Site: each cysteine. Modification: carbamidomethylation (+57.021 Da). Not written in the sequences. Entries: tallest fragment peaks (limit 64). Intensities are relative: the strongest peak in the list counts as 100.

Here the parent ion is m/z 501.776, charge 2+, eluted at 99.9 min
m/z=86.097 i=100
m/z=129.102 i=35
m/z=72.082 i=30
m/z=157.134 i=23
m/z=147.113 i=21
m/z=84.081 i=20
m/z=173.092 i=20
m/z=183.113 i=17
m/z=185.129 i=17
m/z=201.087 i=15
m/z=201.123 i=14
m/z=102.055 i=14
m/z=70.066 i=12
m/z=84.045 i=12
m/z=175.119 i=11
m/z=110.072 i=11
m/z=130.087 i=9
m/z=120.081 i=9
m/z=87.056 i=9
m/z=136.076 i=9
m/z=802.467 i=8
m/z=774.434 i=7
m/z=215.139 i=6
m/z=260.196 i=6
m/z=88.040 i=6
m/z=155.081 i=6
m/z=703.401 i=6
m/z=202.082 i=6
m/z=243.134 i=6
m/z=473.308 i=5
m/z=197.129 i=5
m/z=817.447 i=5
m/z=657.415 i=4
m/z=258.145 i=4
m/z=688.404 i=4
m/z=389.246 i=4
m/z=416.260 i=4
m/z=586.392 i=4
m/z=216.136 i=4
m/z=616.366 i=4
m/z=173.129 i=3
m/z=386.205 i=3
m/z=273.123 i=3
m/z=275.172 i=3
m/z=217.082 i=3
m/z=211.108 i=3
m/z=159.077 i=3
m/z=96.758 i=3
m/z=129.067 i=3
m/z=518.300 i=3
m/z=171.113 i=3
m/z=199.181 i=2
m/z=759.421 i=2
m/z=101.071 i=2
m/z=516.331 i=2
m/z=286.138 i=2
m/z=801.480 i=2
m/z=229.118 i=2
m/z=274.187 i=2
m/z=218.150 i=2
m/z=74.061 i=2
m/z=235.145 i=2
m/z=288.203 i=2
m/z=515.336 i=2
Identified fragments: 147.11 [y1 +K] | 260.20 [y2 +I] | 473.31 [y5 +AAA] | 586.39 [y6 +L] | 802.47 [y8 +SE] | 201.09 [b2 +AE] | 129.10 [y1-H2O] | 130.09 [y1-NH3] | 173.09 [a2] | 84.05 [immonium E-H2O] | 84.08 [immonium K-NH3] | 86.10 [immonium L/I] | 102.06 [immonium E]
Likeliest peptide: AESELAAAIK, probable, 85%; else EVASNLLEK, unlikely, 10%
More than one sequence is compatible with the scan.
Mods: none; Chemical formula: C43H75N11O16; Monoisotopic mass: 1001.5393 Da; Matched intensity: 47%; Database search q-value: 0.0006

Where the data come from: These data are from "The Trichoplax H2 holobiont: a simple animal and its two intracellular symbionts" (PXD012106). Organism of origin: Trichoplax sp. H2. Sample conditions: material: whole animals. Digestion: trypsin. Data were collected with HCD fragmentation on Q Exactive.